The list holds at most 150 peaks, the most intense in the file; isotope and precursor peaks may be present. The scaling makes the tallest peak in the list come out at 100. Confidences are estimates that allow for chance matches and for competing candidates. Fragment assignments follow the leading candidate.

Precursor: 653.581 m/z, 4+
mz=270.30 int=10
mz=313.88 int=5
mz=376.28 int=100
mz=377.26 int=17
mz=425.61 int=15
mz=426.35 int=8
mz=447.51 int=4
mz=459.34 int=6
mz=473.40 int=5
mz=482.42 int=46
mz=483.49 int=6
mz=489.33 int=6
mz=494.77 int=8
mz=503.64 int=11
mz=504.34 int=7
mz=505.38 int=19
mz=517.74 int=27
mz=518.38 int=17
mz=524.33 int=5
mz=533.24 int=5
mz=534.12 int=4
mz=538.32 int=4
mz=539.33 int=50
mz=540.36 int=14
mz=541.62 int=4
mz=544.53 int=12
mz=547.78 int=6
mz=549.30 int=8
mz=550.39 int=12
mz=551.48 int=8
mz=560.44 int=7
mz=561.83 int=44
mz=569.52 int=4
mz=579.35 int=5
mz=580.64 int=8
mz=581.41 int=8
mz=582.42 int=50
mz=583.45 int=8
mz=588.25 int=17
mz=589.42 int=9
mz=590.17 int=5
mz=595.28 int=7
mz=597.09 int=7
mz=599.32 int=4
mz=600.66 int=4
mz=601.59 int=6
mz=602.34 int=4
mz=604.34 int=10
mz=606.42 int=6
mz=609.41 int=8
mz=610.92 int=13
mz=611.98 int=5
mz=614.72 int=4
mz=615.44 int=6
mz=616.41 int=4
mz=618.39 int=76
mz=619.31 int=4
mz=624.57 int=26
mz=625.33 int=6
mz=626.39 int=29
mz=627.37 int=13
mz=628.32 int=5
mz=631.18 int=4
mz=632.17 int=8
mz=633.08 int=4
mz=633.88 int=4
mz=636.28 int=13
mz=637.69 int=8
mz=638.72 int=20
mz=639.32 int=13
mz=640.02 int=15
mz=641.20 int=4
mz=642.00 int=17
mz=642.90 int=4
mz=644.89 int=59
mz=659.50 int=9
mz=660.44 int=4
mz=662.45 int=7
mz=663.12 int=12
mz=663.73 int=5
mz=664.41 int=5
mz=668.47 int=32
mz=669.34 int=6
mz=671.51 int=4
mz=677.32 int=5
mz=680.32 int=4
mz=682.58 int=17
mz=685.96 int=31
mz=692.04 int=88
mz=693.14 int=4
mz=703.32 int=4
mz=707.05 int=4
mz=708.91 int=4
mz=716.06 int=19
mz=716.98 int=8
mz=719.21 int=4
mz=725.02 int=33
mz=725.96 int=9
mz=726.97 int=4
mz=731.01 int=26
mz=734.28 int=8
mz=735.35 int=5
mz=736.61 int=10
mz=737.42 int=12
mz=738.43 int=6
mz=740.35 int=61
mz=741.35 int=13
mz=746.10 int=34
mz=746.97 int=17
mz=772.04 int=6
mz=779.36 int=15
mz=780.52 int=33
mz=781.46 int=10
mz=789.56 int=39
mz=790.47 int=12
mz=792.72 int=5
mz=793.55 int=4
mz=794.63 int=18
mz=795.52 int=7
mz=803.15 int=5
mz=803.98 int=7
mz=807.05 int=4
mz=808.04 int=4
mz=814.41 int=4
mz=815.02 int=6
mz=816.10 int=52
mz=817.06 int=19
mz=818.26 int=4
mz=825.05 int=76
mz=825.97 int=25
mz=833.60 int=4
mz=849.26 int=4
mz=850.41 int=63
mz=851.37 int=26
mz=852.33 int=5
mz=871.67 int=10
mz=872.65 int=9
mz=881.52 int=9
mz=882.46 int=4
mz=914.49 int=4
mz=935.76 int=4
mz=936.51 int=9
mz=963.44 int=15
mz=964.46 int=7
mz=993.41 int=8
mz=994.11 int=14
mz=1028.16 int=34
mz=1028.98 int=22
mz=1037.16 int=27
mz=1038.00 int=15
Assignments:
y1 +K[TMT6plex]	376.28
y2 +Y	539.33
y2^2+	270.30
y3 +S	626.39
y8^2+	610.92
y9^2+ +D	668.47
y10^2+ +L	725.02
y11^2+ +E	789.56
y12^2+ +A	825.05
y13^2+ +I	881.52
b3 +[TMT6plex]-TAF	549.30
b4 +D	664.41
b5 +D	779.36
b6 +A	850.41
b7 +I	963.44
b9^2+ +AE	582.42
b16^2+	993.41
b17^2+ +S	1037.16
b17-18^2+	1028.16
y1 isotope	377.26
y2 isotope	540.36
y3 isotope	627.37
b6 isotope	851.37
b7 isotope	964.46
Proposed peptide: [TMT6plex]-TAFDDAIAELDTLNEDSYK[TMT6plex] + a sodium ion in place of a proton (+21.982 Da) (site open)
Conf.: 0.90
Protein: 14-3-3 protein gamma (YWHAG, P61981)
Position in protein: 199-217

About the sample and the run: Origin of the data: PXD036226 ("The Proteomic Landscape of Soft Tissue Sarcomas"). Sample source (organism): Homo sapiens. Proteomic profiling of formalin-fixed paraffin-embedded tumour specimens from 321 soft tissue sarcoma patients across 11 histological subtypes, to find molecular subgroups and prognostic signatures. Samples were multiplexed with TMT 11-plex alongside a pooled reference channel and fractionated, so each run holds a mix of patients. Enzymatic digestion was performed using trypsin. Measured on Orbitrap Fusion Lumos (CID). Fragment masses are of low resolution, good to about 0.5 m/z.